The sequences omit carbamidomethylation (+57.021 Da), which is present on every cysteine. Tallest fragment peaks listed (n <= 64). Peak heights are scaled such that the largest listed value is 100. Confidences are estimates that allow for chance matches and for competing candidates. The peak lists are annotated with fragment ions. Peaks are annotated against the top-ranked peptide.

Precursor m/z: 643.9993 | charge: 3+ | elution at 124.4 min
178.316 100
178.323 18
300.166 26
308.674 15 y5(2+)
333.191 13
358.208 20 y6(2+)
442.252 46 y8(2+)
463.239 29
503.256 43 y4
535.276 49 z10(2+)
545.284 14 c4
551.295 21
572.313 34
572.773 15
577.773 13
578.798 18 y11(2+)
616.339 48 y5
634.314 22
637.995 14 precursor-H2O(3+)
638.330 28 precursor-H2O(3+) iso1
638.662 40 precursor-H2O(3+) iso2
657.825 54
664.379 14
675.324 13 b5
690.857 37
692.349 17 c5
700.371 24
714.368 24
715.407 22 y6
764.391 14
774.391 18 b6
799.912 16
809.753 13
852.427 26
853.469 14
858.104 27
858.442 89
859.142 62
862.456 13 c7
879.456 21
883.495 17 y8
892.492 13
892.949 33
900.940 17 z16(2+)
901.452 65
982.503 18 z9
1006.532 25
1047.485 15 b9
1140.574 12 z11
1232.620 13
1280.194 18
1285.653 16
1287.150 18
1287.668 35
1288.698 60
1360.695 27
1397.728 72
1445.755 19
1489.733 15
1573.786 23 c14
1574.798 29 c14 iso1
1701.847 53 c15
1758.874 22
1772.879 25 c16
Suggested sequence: INWNFVASDPAVIEQAR
Reliability: 0.99
Modified residues: none
Calculated monoisotopic mass: 1928.9745 Da
Mass error: +0.8 ppm
Matched intensity: 35%
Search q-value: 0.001
Order not shown by the fragments: N2-N4, P10-A11

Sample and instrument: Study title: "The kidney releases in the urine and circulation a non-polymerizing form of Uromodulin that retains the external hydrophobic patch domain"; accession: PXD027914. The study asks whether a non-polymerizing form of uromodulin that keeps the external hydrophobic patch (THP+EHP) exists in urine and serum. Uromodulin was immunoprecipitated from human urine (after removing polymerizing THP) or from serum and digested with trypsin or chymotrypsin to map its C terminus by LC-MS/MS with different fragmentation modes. Recorded for this sample: organism: Homo sapiens; method: Orbitrap Fusion Lumos, trypsin digest, EThcD. The peptides result from digestion with trypsin. For these spectra the fragmentation method was EThcD.